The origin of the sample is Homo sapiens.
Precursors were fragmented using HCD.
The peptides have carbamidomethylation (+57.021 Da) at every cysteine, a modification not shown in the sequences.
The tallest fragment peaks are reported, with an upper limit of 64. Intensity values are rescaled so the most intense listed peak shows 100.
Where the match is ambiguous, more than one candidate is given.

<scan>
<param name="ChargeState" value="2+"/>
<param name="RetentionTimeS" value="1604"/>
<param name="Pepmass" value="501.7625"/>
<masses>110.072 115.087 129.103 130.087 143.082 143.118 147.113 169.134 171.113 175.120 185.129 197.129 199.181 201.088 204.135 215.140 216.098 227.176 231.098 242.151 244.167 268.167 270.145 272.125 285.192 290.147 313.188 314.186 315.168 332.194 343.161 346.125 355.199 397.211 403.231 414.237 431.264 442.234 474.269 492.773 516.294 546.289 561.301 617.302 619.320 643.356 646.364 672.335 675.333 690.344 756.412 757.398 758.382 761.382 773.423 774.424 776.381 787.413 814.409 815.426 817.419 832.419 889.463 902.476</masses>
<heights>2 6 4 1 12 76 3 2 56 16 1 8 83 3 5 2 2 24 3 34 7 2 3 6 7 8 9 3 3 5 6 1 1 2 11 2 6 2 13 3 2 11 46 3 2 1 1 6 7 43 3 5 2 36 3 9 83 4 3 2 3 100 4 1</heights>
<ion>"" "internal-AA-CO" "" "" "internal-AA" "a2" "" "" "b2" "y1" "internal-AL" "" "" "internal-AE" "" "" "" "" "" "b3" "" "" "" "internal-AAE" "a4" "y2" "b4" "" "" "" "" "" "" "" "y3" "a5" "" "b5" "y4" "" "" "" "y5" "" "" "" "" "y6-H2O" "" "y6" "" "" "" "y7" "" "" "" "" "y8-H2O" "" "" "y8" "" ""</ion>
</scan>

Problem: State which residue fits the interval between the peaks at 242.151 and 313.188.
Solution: The residue matching the gap of 71.037 is alanine (A), residue mass 71.037.

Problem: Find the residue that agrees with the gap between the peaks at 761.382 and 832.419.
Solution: That is a gap of 71.037, so it matches alanine (A) (residue mass 71.037).

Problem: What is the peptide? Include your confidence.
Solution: AVAAESALDR
Confidence: 90%

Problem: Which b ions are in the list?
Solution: b2, b3, b4 and b5.